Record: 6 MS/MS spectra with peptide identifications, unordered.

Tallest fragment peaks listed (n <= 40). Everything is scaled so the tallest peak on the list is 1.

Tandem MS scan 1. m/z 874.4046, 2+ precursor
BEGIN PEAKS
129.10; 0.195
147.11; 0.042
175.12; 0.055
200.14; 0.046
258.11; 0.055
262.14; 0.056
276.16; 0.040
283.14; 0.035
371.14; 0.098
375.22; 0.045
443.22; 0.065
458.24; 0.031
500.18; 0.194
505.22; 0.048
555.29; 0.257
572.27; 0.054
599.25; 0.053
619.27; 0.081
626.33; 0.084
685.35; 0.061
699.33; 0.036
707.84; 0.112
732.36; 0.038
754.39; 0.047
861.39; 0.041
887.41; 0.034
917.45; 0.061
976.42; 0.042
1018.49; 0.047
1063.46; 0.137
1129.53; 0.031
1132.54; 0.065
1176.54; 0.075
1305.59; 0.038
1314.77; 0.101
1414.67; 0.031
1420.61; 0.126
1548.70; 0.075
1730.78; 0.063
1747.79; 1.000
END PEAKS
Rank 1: AGAKDELSDEINNEDK
Est. probability: 0.99
Runners-up: none
Backbone bonds with an ion: 12 of 15
Organism: Sordaria macrospora
Ions assigned:
  1747.79 precursor
  129.10 y1-H2O
  1063.46 y9
  1420.61 y12
  619.27 y5
  1548.70 y13
  1176.54 y10
  443.22 b5
  685.35 b7
  262.14 y2
  572.27 b6
  505.22 y4
  147.11 y1
  976.42 y8
  861.39 y7
  1305.59 y11
  732.36 y6
  887.41 b9
  1129.53 b11

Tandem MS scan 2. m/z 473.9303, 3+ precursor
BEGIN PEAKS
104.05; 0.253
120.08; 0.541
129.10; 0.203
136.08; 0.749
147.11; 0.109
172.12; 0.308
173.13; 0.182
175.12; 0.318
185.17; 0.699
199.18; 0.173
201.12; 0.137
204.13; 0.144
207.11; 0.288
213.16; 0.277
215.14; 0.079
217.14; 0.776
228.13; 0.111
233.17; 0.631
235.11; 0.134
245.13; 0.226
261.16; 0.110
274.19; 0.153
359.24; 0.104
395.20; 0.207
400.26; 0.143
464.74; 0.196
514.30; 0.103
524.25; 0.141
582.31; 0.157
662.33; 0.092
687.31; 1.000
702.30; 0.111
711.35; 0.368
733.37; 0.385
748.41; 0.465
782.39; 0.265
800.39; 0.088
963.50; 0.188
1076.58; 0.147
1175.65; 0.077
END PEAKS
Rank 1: MLVINTPHNPVGK
Est. probability: 0.99
Runners-up: none
Backbone bonds with an ion: 8 of 12
Organism: Sordaria macrospora
Ions assigned:
  217.14 a2
  748.41 y7
  104.05 M immonium
  245.13 b2
  129.10 y1-H2O
  963.50 y9
  1076.58 y10
  204.13 y2
  400.26 y4
  147.11 y1
  514.30 y5
  1175.65 y11

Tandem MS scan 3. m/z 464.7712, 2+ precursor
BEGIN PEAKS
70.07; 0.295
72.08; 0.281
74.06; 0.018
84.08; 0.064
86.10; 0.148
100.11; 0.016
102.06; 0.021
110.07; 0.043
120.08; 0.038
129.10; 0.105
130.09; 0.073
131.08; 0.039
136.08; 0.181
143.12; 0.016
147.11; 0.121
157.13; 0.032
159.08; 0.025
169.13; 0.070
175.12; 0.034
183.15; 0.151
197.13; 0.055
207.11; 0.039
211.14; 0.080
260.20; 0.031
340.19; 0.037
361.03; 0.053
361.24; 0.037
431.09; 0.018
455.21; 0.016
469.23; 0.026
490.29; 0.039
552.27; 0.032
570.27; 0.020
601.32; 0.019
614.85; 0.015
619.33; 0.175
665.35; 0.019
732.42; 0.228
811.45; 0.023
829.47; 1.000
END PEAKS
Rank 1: VPLEETLK
Est. probability: 0.99
Runners-up: none
Backbone bonds with an ion: 7 of 7
Ions assigned:
  829.47 y7
  70.07 P immonium
  72.08 V immonium
  732.42 y6
  619.33 y5
  183.15 int PL-CO
  86.10 L/I immonium
  147.11 y1
  129.10 y1-H2O
  211.14 int PL
  130.09 y1-NH3
  169.13 a2
  84.08 K-NH3 immonium
  197.13 b2
  490.29 y4
  361.24 y3
  340.19 int PLE
  260.20 y2
  469.23 int PLEE
  811.45 y7-H2O
  102.06 E immonium
  570.27 int PLEET
  601.32 y5-H2O
  74.06 T immonium

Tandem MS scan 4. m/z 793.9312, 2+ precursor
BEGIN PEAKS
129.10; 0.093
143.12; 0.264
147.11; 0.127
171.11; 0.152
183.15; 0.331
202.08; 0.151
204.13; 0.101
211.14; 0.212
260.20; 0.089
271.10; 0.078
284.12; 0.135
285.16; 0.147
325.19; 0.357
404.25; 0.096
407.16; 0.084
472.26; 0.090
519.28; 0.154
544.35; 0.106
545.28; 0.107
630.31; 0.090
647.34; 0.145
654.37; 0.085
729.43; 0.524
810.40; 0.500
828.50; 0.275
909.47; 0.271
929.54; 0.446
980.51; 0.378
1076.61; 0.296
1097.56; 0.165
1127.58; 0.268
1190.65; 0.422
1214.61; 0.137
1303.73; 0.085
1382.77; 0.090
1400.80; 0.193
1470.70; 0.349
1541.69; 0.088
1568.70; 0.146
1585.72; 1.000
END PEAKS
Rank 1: GEPLNFTVGQGQVIK
Est. probability: 0.99
Runners-up: none
Backbone bonds with an ion: 10 of 14
Organism: Sordaria macrospora
Ions assigned:
  729.43 y7
  929.54 y9
  1190.65 y11
  325.19 int PLN
  1076.61 y10
  828.50 y8
  1400.80 y13
  285.16 int VGQ
  284.12 b3
  147.11 y1
  544.35 y5
  129.10 y1-H2O
  1382.77 y13-H2O
  472.26 int PLNF
  260.20 y2
  1303.73 y12

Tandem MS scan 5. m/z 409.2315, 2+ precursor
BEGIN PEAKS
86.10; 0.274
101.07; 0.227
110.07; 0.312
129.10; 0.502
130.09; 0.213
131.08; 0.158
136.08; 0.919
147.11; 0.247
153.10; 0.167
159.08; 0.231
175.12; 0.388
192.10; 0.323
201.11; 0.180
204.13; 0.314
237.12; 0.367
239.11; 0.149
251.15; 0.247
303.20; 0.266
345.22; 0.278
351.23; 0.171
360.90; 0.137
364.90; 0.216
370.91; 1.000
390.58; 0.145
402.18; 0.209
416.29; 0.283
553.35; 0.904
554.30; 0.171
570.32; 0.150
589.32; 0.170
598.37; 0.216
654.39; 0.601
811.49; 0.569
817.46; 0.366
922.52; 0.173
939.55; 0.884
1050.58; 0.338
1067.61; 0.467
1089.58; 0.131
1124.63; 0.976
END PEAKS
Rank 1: YTHLVGK
Est. probability: 0.99
Runners-up: none
Backbone bonds with an ion: 6 of 6
Organism: Sordaria macrospora
Ions assigned:
  136.08 Y immonium
  553.35 y5
  654.39 y6
  129.10 y1-H2O
  237.12 a2
  817.46 precursor
  204.13 y2
  110.07 H immonium
  416.29 y4
  86.10 L/I immonium
  303.20 y3
  147.11 y1
  130.09 y1-NH3
  402.18 b3

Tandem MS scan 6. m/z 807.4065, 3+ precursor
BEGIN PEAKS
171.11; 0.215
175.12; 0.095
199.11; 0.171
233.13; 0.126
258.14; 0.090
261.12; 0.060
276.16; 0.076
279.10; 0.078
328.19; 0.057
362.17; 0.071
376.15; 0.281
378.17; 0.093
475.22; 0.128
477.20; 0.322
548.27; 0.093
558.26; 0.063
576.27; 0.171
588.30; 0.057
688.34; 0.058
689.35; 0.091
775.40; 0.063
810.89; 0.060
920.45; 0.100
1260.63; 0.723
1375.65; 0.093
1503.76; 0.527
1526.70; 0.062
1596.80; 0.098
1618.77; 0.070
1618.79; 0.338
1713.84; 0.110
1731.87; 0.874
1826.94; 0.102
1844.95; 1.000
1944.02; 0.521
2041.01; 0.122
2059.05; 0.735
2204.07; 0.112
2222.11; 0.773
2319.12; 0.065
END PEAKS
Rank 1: TPYDVIIDKDSPRPGQQSFEK
Est. probability: 0.99
Runners-up: none
Backbone bonds with an ion: 11 of 20
Organism: Sordaria macrospora
Ions assigned:
  1844.95 y16
  1731.87 y15
  2222.11 y19
  2059.05 y18
  1260.63 y11
  1503.76 y13
  1944.02 y17
  1618.79 y14
  477.20 b4
  376.15 int PYD
  171.11 a2
  199.11 b2
  576.27 b5
  475.22 int PYDV
  233.13 int PY-CO
  1713.84 y15-H2O
  1826.94 y16-H2O
  920.45 y8
  378.17 int YDV
  548.27 a5
  689.35 b6
  258.14 y2-H2O
  279.10 int YD
  276.16 y2
  362.17 b3
  558.26 b5-H2O
  261.12 int PY
  688.34 y12++
  328.19 int DVI
  588.30 int PYDVI

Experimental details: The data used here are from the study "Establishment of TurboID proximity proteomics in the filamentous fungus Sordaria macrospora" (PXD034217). The material is from Sordaria macrospora. enzyme=trypsin. The measurements were made on Q Exactive HF. Fragments with a clear isotope pattern were recalculated as singly charged ions.